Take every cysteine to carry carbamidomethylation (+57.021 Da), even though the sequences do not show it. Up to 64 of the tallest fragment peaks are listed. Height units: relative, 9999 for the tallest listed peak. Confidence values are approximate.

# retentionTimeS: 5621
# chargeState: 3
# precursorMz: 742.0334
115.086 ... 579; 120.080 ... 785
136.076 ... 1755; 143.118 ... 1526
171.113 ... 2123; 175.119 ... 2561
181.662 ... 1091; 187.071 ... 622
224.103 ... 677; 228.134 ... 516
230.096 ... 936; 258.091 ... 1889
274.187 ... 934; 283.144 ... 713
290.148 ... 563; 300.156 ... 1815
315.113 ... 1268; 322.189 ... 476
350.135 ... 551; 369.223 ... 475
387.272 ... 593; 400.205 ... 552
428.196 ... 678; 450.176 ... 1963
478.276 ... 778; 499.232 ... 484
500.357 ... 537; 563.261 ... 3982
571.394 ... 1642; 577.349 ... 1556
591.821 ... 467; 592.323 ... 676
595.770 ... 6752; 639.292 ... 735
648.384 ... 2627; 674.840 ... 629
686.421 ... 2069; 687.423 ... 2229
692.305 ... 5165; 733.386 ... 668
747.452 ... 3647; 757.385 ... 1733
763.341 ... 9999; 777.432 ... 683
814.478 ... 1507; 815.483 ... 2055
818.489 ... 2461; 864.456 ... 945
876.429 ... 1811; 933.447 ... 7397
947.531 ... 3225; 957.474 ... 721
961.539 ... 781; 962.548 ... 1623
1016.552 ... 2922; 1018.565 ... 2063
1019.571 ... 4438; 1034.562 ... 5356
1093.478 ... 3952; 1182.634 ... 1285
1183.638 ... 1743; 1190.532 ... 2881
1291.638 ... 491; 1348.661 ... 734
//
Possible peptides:
1. AVGVLHAVAESPCGLAELCDR: 99%
Modifications: only the fixed ones
Precursor mass error: +0.3 ppm
Explained intensity: 69%
Bonds covered: 17 of 20
Protein: Probable transcriptional regulatory protein (Rv2989, O53238)
Location: 13-33
Precursor neutral mass: 2223.078 Da
Fragment ions: y6 763.341, y8 933.447, y10^2 595.770, b11 1034.562, y5 692.305, y4 563.261, y9 1093.478, b8 747.452, b10 947.531, b11-H2O 1016.552, y10 1190.532, b7 648.384, y1 175.119, b9 818.489, b2 171.113, y3 450.176, internal-PC 258.091, internal-VAE 300.156, y7 876.429, b6 577.349, a2 143.118, internal-PCG 315.113, internal-PC-CO 230.096, y11^2 639.292, b14 1348.661, internal-PCGL 428.196, b14^2 674.840, y2 290.148, b3 228.134, b13 1291.638, internal-PCGLA 499.232, internal-LHA 322.189

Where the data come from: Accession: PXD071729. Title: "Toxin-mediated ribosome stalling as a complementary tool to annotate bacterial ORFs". The sample was sourced from Mycobacterium tuberculosis H37Rv. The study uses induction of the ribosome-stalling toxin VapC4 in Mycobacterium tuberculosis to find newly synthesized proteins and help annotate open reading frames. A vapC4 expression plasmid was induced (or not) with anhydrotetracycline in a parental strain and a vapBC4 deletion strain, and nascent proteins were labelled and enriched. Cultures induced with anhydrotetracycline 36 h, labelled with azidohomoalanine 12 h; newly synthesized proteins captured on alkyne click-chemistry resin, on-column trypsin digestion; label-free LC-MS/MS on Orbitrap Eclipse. The sample was digested using trypsin. These spectra were measured on Orbitrap Eclipse.